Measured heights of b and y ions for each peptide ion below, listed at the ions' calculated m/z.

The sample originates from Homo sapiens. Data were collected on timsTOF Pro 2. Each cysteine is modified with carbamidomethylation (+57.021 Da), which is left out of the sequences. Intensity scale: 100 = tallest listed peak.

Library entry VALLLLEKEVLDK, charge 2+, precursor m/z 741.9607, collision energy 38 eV
284.197;42 b3,
375.224;35 y3,
397.281;57 b4,
474.292;60 y4,
510.365;24 b5,
603.335;21 y5,
623.449;37 b6,
731.430;40 y6,
752.492;33 b7,
860.472;100 y7,
880.587;30 b8,
973.556;63 y8,
1009.629;15 b9,
1086.641;28 y9,
1108.698;23 b10,
1199.725;45 y10,
1221.782;27 b11,
1336.809;64 b12

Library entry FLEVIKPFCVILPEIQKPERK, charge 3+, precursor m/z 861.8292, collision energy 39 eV
390.202;46 b3,
449.777;94 y7++,
529.309;54 y4,
617.339;68 b10++,
619.367;85 y10++,
657.404;41 y5,
673.881;100 b11++,
730.450;57 b6,
991.566;43 y16++,
1124.642;54 y9

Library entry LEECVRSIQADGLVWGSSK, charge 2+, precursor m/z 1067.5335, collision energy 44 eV
321.177;100 y3,
378.198;75 y4,
564.278;55 y5,
663.346;37 y6,
833.452;97 y8,
874.409;36 b7,
987.493;67 b8,
1019.516;74 y10,
1115.551;47 b9,
1301.615;30 b11,
1570.789;60 b14